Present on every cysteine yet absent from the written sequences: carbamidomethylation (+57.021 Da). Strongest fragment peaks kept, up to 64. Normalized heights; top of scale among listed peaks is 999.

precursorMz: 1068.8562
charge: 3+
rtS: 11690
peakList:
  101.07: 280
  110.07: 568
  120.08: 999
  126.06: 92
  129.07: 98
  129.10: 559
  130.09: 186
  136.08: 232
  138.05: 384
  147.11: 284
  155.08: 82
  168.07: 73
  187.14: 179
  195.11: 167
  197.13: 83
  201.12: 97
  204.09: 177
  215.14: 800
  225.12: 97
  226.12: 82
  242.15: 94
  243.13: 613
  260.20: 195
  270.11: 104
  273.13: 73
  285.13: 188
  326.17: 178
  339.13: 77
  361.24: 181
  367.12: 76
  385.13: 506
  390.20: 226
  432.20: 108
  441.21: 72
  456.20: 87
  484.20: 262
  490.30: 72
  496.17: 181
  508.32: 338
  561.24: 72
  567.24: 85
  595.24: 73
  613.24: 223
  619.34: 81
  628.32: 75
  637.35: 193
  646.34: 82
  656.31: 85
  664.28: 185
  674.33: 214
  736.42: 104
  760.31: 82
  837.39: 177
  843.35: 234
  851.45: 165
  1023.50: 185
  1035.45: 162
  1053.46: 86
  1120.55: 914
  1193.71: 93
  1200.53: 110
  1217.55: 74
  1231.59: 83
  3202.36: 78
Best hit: EIFFHYSEFKGDLETLQPGDDVEFTIK (confidence 99%)
Mods: none; Calculated mass: 3203.5339 Da; Mass error: +4.0 ppm; Matched intensity: 76%; Bonds covered: 15 of 26; Neutral mass: 3203.547 Da
Annotated peaks:
  101.07 immonium Q
  110.07 immonium H
  120.08 immonium F
  129.10 y1-H2O
  130.09 y1-NH3
  136.08 immonium Y
  147.11 y1
  155.08 int. PG
  215.14 a2
  225.12 b2-H2O
  226.12 int. QP
  242.15 int. LQ
  243.13 b2
  260.20 y2
  270.11 int. PGD
  285.13 int. FH
  361.24 y3
  385.13 int. PGDD
  390.20 b3
  432.20 int. FFH
  484.20 int. PGDDV
  490.30 y4-H2O
  508.32 y4
  613.24 int. PGDDVE
  619.34 y5-H2O
  637.35 y5
  646.34 a5
  656.31 b5-H2O
  674.33 b5
  736.42 y6
  837.39 b6
  851.45 y7
  1023.50 y9
  1035.45 b8-H2O
  1053.46 b8
  1120.55 y10
  1200.53 b9
  1231.59 y11-NH3

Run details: The biological source of the sample is Homo sapiens. Recorded for this sample: strain: HUVEC (primary human umbilical vein endothelial cells); material: endothelial cells; treatment: interleukin 1-beta; extract: cytoplasmic fraction; method: Q Exactive, data-dependent acquisition, label-free. The peptides result from digestion with trypsin. MS/MS fragmentation: HCD.